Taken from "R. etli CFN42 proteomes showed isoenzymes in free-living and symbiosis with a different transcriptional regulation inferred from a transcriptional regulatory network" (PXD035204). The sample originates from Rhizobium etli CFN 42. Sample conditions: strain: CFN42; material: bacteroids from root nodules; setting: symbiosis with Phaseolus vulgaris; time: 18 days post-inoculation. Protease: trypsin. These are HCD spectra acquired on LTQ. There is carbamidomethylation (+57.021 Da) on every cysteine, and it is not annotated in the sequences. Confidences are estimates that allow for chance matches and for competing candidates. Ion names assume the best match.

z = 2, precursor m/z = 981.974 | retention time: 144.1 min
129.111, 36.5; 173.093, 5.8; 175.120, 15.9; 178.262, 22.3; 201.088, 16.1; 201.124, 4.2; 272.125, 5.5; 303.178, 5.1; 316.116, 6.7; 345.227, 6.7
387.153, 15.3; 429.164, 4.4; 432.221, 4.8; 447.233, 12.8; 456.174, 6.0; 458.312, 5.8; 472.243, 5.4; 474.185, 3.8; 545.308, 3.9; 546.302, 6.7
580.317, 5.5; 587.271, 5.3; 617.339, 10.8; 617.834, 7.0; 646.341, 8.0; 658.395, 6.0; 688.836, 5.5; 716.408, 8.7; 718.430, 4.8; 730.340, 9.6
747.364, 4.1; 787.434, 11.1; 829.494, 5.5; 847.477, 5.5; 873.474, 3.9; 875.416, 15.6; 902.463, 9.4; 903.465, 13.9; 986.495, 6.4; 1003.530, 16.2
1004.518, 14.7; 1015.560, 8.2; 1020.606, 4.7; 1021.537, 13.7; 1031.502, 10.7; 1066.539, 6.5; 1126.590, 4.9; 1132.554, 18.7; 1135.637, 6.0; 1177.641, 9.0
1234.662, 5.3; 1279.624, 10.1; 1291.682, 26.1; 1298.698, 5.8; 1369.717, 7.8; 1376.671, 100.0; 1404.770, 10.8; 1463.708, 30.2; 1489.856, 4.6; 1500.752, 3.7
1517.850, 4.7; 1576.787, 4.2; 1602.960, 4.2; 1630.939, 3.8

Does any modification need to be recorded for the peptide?
Negative.

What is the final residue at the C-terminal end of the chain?
The residue is arginine (R).

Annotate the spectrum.
a2 = 173.093, y1 = 175.120, b2 = 201.088, int LS = 201.124, b3 = 272.125, int EAD = 316.116, y3 = 345.227, b4 = 387.153, y4 = 458.312, b6 = 587.271, y6 = 658.395, y12++ = 688.836, y7 = 787.434, y8 = 902.463, y9 = 1031.502, y10 = 1132.554, y11 = 1279.624, y12 = 1376.671, y13 = 1463.708, y14 = 1576.787

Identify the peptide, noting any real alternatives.
AEADLSPFTEDEAEIAVR (99%)

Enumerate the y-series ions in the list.
y1, y3, y4, y6, y7, y8, y9, y10, y11, y12, y13 and y14.